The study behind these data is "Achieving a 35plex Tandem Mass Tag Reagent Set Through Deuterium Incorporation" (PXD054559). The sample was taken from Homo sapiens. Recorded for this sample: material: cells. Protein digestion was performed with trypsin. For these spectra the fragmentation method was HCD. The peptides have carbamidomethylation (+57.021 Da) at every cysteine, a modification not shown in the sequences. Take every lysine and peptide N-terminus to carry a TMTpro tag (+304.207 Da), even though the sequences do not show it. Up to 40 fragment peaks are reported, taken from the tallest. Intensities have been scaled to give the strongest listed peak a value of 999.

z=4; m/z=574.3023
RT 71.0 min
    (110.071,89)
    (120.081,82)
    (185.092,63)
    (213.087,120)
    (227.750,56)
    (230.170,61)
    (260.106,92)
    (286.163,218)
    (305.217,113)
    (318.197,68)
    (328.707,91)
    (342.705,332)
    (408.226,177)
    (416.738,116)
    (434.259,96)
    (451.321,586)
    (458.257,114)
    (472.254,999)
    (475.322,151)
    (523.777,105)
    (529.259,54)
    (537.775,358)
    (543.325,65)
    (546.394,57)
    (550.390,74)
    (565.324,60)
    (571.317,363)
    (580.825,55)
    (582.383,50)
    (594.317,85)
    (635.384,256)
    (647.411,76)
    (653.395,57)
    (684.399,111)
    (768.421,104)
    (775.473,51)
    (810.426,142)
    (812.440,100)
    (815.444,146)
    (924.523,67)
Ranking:
1. EHIMQMLQNPDW[Oxidation]K - probable
Modified residues: oxidation on W12
Precursor mass error: -1.9 ppm
Explained intensity: 74%
Bond coverage: 10 of 12
Precursor neutral mass: 2293.180 Da
Order not shown by the fragments: Q8-P10
Fragment matches: 110.07 [imm H], 185.09 [int. PD-CO], 213.09 [int. PD], 260.11 [int. MQ], 286.16 [b2 2+], 305.22 [cleaved tag], 342.71 [b3 2+], 408.23 [b4 2+], 434.26 [b1], 451.32 [y1], 472.25 [b5 2+], 529.26 [b6-NH3 2+], 537.78 [b6 2+], 543.33 [a2], 571.32 [b2], 594.32 [b7 2+], 635.38 [y2-H2O], 653.40 [y2], 684.40 [b3], 768.42 [y3], 815.44 [b4]